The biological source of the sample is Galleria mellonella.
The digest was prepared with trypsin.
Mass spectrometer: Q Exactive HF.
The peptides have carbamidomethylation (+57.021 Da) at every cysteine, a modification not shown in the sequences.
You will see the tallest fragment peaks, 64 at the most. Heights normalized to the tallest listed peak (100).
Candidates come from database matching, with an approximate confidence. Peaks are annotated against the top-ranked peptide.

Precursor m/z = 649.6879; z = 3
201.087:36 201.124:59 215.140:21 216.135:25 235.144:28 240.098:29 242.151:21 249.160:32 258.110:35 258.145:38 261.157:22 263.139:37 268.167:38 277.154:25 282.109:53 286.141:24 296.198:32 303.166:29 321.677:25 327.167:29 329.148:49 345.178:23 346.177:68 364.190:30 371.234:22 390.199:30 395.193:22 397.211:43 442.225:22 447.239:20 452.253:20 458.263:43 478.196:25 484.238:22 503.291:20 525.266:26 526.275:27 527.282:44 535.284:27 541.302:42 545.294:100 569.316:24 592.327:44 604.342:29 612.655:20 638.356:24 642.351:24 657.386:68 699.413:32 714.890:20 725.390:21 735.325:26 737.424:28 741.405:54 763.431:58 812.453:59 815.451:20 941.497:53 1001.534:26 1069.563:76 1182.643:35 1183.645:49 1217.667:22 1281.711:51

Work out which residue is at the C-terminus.
Asparagine, i.e. N.

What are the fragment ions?
y3 +LGN 303.166
y4 +S 390.199
y5 +L 503.291
b2 +SK 216.135
b3 +E 345.178
b4 +L 458.263
b5 +S 545.294
b6 +P 642.351
b6 2+ 321.677
b7 +V 741.405
b8 +A 812.453
b9 +E 941.497
b10 +Q 1069.563
b10 2+ 535.284
b11 +L 1182.643
b12 +V 1281.711
y3-NH3 286.141
b3-H2O 327.167
b5-H2O 527.282
b10-H2O 2+ 526.275
internal SLG 258.145
internal PVA 268.167
internal AEQ 329.148
internal YLS-H2O 346.177
internal YLS 364.190
internal PVAE 397.211
internal PVAEQ 525.266
internal PVAEQL 638.356
b11 iso1 1183.645

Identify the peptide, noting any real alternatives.
SKELSPVAEQLVYLSLGN [0.99]

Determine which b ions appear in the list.
b2, b3, b4, b5, b6, b7, b8, b9, b10, b11 and b12.

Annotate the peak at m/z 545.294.
m/z: 545.294 | Ion: b5 | Description: the first 5 residues (SKELS), charge 1+